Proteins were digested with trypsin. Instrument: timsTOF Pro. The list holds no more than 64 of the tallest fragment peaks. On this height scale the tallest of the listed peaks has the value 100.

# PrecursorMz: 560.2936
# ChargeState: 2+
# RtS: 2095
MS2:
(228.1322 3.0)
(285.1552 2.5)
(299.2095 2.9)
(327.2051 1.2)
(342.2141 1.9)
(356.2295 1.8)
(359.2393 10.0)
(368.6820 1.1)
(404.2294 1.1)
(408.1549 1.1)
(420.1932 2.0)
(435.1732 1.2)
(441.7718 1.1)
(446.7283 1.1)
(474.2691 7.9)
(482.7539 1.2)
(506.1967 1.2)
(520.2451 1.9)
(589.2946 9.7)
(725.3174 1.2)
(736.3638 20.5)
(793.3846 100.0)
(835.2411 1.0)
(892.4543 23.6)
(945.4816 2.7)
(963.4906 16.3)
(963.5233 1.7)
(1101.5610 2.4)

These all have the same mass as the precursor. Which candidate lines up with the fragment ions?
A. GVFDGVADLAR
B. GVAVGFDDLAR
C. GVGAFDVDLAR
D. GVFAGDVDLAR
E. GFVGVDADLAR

Option B. Match counts for b and y ions: 4 for A, 12 for B, 5 for C, 4 for D and 3 for E.

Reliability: 99%
Peak annotations: 359.2393 = y3 | 474.2691 = y4 | 589.2946 = y5 | 736.3638 = y6 | 368.6820 = y6++ | 793.3846 = y7 | 892.4543 = y8 | 446.7283 = y8++ | 963.4906 = y9 | 228.1322 = b3 | 327.2051 = b4 | 945.4816 = b10 | 342.2141 = y3-NH3 | 299.2095 = a4